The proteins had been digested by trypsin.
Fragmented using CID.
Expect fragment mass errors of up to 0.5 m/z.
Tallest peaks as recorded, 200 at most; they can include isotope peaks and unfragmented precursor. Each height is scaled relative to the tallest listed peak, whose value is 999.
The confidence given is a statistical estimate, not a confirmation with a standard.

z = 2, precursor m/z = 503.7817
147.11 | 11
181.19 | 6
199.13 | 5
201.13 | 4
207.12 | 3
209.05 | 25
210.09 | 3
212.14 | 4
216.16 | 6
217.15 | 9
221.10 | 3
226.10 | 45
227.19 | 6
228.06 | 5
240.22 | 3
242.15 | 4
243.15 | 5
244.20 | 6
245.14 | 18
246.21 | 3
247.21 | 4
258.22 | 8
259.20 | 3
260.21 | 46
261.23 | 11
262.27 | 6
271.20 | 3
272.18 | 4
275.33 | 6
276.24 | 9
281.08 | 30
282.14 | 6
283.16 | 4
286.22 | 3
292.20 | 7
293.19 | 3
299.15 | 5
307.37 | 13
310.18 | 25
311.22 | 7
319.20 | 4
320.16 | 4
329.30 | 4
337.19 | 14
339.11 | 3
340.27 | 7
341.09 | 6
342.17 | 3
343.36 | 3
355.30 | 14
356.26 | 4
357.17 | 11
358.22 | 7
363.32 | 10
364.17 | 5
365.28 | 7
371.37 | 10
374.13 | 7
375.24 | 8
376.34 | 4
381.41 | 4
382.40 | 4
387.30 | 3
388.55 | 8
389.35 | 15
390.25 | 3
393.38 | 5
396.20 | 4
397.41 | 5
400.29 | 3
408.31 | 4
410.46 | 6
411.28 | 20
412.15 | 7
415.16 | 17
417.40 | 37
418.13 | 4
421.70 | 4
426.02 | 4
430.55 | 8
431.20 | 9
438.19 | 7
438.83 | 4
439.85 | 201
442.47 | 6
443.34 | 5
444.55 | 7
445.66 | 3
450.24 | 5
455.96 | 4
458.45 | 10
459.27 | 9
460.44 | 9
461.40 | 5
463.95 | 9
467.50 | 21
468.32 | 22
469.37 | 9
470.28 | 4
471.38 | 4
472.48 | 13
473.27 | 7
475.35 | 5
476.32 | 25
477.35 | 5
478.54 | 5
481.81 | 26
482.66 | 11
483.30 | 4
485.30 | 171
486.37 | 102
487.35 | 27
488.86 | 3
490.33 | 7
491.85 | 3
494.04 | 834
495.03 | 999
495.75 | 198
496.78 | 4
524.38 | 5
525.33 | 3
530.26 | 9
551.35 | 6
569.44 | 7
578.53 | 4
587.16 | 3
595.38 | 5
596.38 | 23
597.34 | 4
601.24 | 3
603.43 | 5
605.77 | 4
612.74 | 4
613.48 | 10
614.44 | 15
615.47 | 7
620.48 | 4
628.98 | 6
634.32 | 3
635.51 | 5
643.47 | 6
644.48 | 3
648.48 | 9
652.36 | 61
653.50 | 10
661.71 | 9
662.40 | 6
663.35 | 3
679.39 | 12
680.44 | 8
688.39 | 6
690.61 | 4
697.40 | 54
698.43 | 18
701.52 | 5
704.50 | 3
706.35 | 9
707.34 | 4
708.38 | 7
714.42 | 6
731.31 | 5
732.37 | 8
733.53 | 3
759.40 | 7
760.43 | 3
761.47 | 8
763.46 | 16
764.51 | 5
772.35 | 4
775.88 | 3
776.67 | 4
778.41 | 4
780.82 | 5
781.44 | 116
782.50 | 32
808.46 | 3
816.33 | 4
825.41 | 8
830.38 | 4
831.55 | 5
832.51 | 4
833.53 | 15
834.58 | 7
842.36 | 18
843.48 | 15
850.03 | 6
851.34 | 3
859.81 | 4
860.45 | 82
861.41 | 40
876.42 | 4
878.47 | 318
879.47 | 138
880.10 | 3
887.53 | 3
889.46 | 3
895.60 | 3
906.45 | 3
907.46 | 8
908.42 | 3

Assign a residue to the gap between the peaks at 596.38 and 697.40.
The gap comes to 101.02. The residue that fits is threonine (T), residue mass 101.05.

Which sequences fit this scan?
#1 KPEGALTYK: secure

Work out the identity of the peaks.
495.03 prec-H2O++; 878.47 y8; 439.85 y8++; 495.75 prec-NH3++; 879.47 y8 iso1; 781.44 y7; 860.45 b8; 652.36 y6; 697.40 b7; 226.10 b2; 782.50 y7 iso1; 209.05 b2-NH3; 310.18 y2; 596.38 b6; 411.28 y3; 698.43 b7 iso1; 653.50 y6 iso1; 412.15 y3 iso1; 597.34 b6 iso1

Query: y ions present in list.
y2, y3, y6, y7 and y8.

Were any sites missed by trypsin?
Zero.